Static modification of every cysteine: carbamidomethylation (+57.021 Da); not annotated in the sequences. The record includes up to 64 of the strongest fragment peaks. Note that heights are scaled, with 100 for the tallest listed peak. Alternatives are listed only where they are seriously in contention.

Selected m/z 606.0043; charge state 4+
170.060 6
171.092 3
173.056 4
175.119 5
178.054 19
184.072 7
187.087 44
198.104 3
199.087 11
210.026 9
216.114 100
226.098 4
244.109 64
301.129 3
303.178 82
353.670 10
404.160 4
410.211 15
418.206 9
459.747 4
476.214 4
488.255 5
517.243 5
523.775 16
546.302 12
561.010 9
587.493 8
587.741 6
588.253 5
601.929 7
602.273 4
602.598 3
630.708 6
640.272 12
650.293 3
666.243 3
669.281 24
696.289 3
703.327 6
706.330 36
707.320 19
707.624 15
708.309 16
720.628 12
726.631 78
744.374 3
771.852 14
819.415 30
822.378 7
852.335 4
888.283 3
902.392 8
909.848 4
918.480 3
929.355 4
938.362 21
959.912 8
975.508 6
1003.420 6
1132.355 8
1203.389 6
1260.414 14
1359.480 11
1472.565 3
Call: GWGN[Deamidated]SDCTHDEDAGVICKDQR (confidence 80%); else GWGNSDCTHDEDAGVICKDQR as its M+1 isotope (confidence 15%)
Protein: Lysyl oxidase homolog 3 (LOXL3, P58215)
Protein positions: 128-148
Organism: Homo sapiens
Fragment assignments, assuming the first:
173.056 → int. GN[Deamidated]
175.119 → y1
216.114 → a2
226.098 → b2-H2O
244.109 → b2
301.129 → b3
303.178 → y2
353.670 → y5++
404.160 → int. CKD
410.211 → y6++
418.206 → y3
459.747 → y7++
488.255 → y8++
517.243 → int. ICKD
523.775 → y9++
546.302 → y4
601.929 → y15+++
630.708 → b11++
640.272 → y16+++
669.281 → y17+++
703.327 → y12++
706.330 → y5
707.624 → y18+++
726.631 → y19+++
771.852 → y13++
819.415 → y6
822.378 → y14++
902.392 → y15++
918.480 → y7
929.355 → b17-H2O++
938.362 → b17++
959.912 → y16++
975.508 → y8
1003.420 → y17++
1260.414 → b11

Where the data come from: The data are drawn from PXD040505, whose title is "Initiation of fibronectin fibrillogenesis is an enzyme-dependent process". Sample organism: Homo sapiens. The digesting enzyme was trypsin. Precursor fragmentation: HCD.